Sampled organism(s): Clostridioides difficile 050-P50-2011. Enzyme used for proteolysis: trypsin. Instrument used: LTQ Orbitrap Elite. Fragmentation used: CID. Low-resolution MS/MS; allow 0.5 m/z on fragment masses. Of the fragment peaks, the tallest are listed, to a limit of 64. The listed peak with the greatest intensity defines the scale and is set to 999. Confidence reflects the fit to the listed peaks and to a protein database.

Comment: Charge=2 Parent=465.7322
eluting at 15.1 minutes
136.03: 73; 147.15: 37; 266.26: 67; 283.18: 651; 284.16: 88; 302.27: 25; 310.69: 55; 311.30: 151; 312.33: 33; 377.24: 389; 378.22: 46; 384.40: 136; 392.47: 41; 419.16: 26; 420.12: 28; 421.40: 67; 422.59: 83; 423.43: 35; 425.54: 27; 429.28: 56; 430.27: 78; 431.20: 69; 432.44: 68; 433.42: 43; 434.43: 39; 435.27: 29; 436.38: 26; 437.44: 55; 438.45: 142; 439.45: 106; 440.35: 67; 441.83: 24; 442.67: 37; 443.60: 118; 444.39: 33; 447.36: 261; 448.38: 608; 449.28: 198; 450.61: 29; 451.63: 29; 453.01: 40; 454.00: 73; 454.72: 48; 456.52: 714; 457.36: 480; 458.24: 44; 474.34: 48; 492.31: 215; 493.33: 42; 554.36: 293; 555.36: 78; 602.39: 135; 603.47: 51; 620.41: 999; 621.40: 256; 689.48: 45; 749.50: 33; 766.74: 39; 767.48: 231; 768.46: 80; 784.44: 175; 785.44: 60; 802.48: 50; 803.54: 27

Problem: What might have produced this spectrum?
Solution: YFKDTEK (high, 98%)

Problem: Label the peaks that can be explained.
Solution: 147.15 is y1 | 283.18 is a2 | 311.30 is b2 | 377.24 is y3 | 378.22 is y3 13C | 384.40 is y6^2 | 421.40 is b3-18 | 456.52 is prec-18^2 | 474.34 is y4-18 | 492.31 is y4 | 493.33 is y4 13C | 554.36 is b4 | 555.36 is b4 13C | 602.39 is y5-18 | 620.41 is y5 | 621.40 is y5 13C | 749.50 is y6-18 | 767.48 is y6 | 768.46 is y6 13C | 784.44 is b6 | 785.44 is b6 13C

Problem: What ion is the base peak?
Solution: The peak at m/z 620.41 is y5: the last 5 residues (KDTEK), charge 1+.

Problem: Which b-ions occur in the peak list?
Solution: b2, b4 and b6.

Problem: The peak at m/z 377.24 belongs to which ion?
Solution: m/z 377.24, ion y3, the last 3 residues (TEK), charge 1+.

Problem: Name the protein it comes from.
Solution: Phosphoribosylformylglycinamidine synthase (purL, A0AAX3H3P0), residues 209 to 215; the same sequence is also encoded elsewhere (other genes: 2).